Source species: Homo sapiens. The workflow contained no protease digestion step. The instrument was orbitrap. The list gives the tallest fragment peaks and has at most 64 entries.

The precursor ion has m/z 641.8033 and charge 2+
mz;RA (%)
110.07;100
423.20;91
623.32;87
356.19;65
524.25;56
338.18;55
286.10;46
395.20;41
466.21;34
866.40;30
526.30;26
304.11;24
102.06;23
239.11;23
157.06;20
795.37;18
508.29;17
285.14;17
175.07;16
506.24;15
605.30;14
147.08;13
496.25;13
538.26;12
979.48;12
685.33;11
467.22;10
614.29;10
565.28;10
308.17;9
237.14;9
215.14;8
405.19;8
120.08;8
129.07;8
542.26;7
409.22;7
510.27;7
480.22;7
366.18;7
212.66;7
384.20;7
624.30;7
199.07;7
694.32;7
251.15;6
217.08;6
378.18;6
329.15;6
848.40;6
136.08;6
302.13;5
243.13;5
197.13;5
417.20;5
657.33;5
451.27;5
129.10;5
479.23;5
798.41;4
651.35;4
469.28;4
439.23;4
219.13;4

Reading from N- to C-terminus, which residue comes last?
Y = tyrosine.

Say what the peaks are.
102.06 (imm E), 110.07 (imm H), 120.08 (imm F), 136.08 (imm Y), 147.08 (a2), 157.06 (b2-H2O), 175.07 (b2), 286.10 (b3-H2O), 302.13 (int. ATE), 304.11 (b3), 329.15 (y2), 366.18 (int. EVH), 384.20 (int. VHF), 417.20 (b4), 466.21 (y3), 467.22 (int. TEVH), 542.26 (b10-H2O^2), 565.28 (y4), 694.32 (y5), 795.37 (y6), 848.40 (y7-H2O), 866.40 (y7), 979.48 (y8)

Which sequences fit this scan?
SSELATEVHFY
Est. probability: 0.99

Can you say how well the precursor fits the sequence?
Error +3.4 ppm vs. calculated m/z 641.8011.